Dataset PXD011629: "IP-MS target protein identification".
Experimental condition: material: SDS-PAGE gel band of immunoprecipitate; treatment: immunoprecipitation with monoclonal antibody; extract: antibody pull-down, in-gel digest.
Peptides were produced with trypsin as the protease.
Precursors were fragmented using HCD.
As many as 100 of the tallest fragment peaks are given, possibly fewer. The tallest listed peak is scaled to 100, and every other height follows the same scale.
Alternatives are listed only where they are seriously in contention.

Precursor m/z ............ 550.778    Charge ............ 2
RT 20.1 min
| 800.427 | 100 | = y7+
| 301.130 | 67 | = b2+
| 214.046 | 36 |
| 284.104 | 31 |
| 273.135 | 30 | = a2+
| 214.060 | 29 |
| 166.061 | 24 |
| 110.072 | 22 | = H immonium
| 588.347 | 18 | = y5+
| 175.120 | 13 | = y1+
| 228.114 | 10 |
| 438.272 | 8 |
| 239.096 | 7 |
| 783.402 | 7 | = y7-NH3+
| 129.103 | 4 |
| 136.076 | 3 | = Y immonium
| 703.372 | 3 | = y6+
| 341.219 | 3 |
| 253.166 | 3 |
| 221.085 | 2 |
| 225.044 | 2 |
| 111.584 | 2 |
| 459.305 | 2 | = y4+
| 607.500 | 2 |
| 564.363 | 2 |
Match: YHPDEVGKR (99%)
Modifications: none; Monoisotopic mass: 1099.5411 Da; Explained intensity: 62%; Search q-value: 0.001; From protein: Serrate RNA effector molecule homolog (SRRT, Q9BXP5); Species: Homo sapiens; Residues whose order the peaks leave open: Y1-H2, V6-K8